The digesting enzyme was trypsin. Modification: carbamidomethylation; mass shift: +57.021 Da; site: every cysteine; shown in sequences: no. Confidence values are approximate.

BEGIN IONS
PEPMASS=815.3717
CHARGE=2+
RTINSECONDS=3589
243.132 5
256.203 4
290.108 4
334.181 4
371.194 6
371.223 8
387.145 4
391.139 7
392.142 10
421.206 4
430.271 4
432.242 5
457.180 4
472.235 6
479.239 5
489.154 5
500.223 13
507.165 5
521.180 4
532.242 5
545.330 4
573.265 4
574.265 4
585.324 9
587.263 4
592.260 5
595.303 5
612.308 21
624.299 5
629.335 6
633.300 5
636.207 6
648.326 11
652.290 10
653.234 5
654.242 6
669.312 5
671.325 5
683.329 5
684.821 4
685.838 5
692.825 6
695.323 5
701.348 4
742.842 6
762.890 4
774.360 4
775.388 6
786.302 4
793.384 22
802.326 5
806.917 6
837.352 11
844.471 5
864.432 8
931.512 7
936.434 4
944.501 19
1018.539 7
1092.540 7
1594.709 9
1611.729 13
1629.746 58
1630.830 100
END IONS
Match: EKLCYVALDFENE, 0.99
Modifications: only the fixed ones; Error: -6.4 ppm; Backbone bonds with an ion: 8 of 12; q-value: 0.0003; Specificity: one end was not made by the enzyme; Order taken from the database: E1-L3, C4-Y5, N12-E13
Interpreted peaks:
m/z 371.223: b3
m/z 391.139: y3
m/z 521.180: y4-NH3
m/z 636.207: y5-NH3
m/z 653.234: y5
m/z 684.821: b11 2+
m/z 775.388: b6-H2O
m/z 793.384: b6
m/z 837.352: y7
m/z 864.432: b7
m/z 936.434: y8
m/z 1092.540: b9